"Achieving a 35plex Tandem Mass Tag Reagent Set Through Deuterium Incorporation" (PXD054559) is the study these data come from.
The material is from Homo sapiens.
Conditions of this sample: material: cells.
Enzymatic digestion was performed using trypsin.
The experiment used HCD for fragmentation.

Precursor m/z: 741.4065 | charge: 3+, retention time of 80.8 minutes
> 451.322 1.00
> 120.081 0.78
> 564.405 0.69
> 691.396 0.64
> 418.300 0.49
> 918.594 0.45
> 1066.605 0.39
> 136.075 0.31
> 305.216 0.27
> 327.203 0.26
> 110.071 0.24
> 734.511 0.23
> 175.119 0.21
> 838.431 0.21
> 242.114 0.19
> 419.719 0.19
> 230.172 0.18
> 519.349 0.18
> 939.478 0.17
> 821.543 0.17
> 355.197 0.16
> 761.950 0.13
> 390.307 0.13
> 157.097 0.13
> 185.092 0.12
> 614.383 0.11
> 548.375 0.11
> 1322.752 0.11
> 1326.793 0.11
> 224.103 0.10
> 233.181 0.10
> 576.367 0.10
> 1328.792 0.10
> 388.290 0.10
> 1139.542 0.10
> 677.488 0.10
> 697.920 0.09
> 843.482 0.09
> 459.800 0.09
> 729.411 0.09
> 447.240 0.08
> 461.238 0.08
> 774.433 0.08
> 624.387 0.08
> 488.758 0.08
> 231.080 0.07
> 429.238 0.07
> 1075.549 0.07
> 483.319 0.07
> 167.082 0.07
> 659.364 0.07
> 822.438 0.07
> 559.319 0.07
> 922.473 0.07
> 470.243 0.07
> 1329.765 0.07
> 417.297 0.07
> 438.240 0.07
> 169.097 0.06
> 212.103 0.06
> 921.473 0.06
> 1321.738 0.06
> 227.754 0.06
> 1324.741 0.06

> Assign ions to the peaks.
[(451.32, "y_1 +K(tmtpro)"), (564.41, "y_2 +I"), (677.49, "y_3 +I"), (734.51, "y_4 +G"), (821.54, "y_5 +S"), (918.59, "y_6 +P"), (459.80, "y_6²⁺"), (418.30, "b_1 +(tmtpro)-I"), (519.35, "b_2 +T"), (576.37, "b_3 +G"), (691.40, "b_4 +D"), (838.43, "b_5 +M(ox)"), (939.48, "b_6 +T"), (774.43, "b_5-CH4SO"), (921.47, "b_6-H2O"), (1139.54, "b_8-H2O"), (390.31, "a_1"), (548.38, "a_3"), (157.10, "PS-CO internal"), (167.08, "PS-H2O internal"), (185.09, "PS internal"), (224.10, "PSG-H2O internal"), (242.11, "PSG internal"), (355.20, "PSGI internal"), (120.08, "immonium F"), (305.22, "whole tag"), (922.47, "b_6-H2O iso1")]

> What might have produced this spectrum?
(tmtpro)-ITGDM(ox)TMSFPSGIIK(tmtpro) (almost certain)

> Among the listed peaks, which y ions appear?
y1, y2, y3, y4, y5 and y6.

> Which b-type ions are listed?
b1, b2, b3, b4, b5 and b6.

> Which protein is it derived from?
F-BAR domain only protein 2 (FCHO2, Q0JRZ9), residues 569 to 583.

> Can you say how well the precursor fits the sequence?
Expected m/z 741.4067; deviation -0.3 ppm.